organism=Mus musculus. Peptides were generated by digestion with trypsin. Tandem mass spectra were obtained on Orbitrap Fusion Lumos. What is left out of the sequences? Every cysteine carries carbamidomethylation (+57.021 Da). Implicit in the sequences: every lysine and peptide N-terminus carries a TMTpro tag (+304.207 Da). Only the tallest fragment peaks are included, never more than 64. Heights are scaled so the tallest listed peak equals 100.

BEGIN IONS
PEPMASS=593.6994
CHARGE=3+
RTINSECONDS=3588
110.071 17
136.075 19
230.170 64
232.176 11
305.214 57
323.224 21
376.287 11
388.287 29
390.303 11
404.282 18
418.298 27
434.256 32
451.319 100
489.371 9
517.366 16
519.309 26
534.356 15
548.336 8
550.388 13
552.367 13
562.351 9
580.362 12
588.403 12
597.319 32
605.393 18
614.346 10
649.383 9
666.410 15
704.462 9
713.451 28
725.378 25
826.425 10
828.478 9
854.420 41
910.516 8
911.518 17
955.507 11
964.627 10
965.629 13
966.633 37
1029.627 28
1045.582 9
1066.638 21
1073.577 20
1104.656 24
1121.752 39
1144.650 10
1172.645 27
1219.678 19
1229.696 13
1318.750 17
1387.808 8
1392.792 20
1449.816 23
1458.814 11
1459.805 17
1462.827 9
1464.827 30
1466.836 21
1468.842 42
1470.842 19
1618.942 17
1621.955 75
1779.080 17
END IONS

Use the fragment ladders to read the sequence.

The 3+ precursor at m/z 593.6994 corresponds to a neutral mass of 1778.076 Da.

y ions read from the C-terminal end; the starting point is water plus a proton (19.018):
y1 451.319: +432.301 = K(+304.21)
y2 550.388: +99.069 = V
y3 713.451: +163.063 = Y
y4 828.478: +115.027 = D
What remains between the final y ion and the whole peptide (MH+)? 950.61 = an unresolved gap

b series, read from the N-terminus, beginning at a proton (1.007):
b1 404.282: +403.275 = V with the terminal +304.21
b2 519.309: +115.027 = D
b4 1066.638: +547.329 = possibly D + K(+304.21) (order not shown)
b5 1229.696: +163.058 = Y
What remains between the final b ion and the whole peptide (MH+, less water)? 531.38 = possibly K(+304.21) + V (order not shown)

The complement of y 828.478 lies 432.30 from b 519.309: K(+304.21)

Answer: the peptide is VDKDYVK, with calculated mass 1778.076 Da.

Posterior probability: 99%
Assigned peaks:
y1	451.319
y2	550.388
y3	713.451
y4	828.478
b1	404.282
b2	519.309
b4	1066.638
b5	1229.696
a1	376.287
prec	1779.080
imm(Y)	136.075
intact tag	305.214